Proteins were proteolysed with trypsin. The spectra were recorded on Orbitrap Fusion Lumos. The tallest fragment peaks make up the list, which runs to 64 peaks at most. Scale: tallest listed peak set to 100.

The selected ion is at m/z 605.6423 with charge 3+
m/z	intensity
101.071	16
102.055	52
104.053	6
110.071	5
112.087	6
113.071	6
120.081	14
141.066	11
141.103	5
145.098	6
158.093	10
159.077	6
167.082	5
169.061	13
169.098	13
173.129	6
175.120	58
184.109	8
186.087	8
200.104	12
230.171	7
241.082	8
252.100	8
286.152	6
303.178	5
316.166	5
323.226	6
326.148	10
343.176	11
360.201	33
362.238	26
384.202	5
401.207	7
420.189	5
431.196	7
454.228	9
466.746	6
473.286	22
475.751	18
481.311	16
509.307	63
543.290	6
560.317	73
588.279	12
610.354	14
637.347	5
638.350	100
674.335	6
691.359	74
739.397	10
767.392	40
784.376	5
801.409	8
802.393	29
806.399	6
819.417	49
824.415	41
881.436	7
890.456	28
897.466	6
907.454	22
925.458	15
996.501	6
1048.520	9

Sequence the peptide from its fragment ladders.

For precursor m/z 605.6423 and charge 3+: neutral mass 1813.905 Da.

The y series is read from the C-terminus and starts from water plus a proton (19.018):
y1 175.120: +156.102 = R
y2 303.178: +128.058 = Q
y3 360.201: +57.023 = G
y4 473.286: +113.085 = L/I
y5 560.317: +87.031 = S
y6 691.359: +131.042 = M
y7 819.417: +128.058 = Q
y8 890.456: +71.039 = A
y10 1048.520: +158.064 = a gap that may be A + S, or G + T (this step gives no order)
Between the last y ion and the whole peptide (MH+): 766.39 = a stretch that the mass alone does not identify

For the b series, read from the N-terminus and start from a proton (1.007):
b1 362.238: +361.231 = G with the terminal +304.21
b2 509.307: +147.069 = F
b3 638.350: +129.043 = E
b4 767.392: +129.042 = E
b5 824.415: +57.023 = G
b6 925.458: +101.043 = T
b7 996.501: +71.043 = A

Spectrum assigned to [TMTpro]-GFEEGTAQMSLGQR (calc. 1813.895 Da). The masses do not tell L from I, so that choice is not read from the ladders.

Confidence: 99%
Annotated peaks: y1 +R = 175.120; y2 +Q = 303.178; y3 +G = 360.201; y4 +L = 473.286; y5 +S = 560.317; y6 +M = 691.359; y7 +Q = 819.417; y8 +A = 890.456; y10 +GT = 1048.520; b1 +[TMTpro]-G = 362.238; b2 +F = 509.307; b3 +E = 638.350; b4 +E = 767.392; b5 +G = 824.415; b6 +T = 925.458; b7 +A = 996.501; y1-NH3 = 158.093; y2-NH3 = 286.152; y3-NH3 = 343.176; y5-NH3 = 543.290; y6-NH3 = 674.335; y7-H2O = 801.409; y7-NH3 = 802.393; y7-H2O^2 = 401.207; b5-H2O = 806.399; b6-H2O = 907.454; a2 = 481.311; a3 = 610.354; a4 = 739.397; a6 = 897.466; internal-GT-H2O = 141.066; internal-GT = 159.077; internal-GQ = 186.087; internal-AQ = 200.104; imm(Q) = 101.071; imm(E) = 102.055; imm(M) = 104.053; imm(R-NH3) = 112.087; imm(F) = 120.081